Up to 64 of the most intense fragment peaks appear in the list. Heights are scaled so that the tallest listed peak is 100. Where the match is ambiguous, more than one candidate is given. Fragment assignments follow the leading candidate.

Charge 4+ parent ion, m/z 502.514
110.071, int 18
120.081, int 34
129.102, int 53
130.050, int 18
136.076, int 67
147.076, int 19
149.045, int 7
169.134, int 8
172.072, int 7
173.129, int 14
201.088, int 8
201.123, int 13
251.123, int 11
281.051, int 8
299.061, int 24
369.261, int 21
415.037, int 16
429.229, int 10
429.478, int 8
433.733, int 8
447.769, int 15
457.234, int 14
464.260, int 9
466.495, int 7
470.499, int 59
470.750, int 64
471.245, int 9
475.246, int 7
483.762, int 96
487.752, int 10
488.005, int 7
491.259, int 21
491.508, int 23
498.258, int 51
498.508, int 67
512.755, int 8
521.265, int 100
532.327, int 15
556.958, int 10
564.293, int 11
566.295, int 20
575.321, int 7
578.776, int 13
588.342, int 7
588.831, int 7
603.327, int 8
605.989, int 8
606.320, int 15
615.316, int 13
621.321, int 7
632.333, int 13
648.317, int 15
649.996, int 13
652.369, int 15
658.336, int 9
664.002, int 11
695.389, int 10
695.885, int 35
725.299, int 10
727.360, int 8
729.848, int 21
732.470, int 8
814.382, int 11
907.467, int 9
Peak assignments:
521.265 y8^2+
483.762 b7^2+
498.508 precursor-17^4+ isotope
136.076 imm(Y)
498.258 precursor-17^4+
120.081 b2-17^2+
369.261 b3
729.848 y11-17^2+
147.076 y1
130.050 y1-17
532.327 b4
648.317 y10-17^2+
578.776 y9^2+
632.333 b10-17^2+
814.382 y6
564.293 y4
695.389 b5
512.755 y8-17^2+
727.360 y5
475.246 b7-17^2+
Call: RVLYYRDARSYNRFQ
Confidence in the match: 0.99
Lower-ranked matches: n/a
Chemical formula: C90H135N29O24 | Calculated mass: 2006.0235 Da | Explained intensity: 48% | From protein: Proteasome subunit beta type-4 (PSMB4, P28070) | Protein positions: 219-233 | Neutral mass: 2006.027 Da | Stretches of unproven order: R1-L3, A8-R9, N12-F14

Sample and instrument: Organisms in this study: Escherichia coli and Homo sapiens. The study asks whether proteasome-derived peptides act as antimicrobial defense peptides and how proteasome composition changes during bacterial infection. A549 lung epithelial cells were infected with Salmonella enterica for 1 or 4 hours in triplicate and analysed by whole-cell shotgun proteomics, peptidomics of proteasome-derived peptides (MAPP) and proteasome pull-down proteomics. Conditions of this sample: strain: A549; material: cells. Digestion protocol: none (no protease). Instrument: Orbitrap Exploris 480, HCD.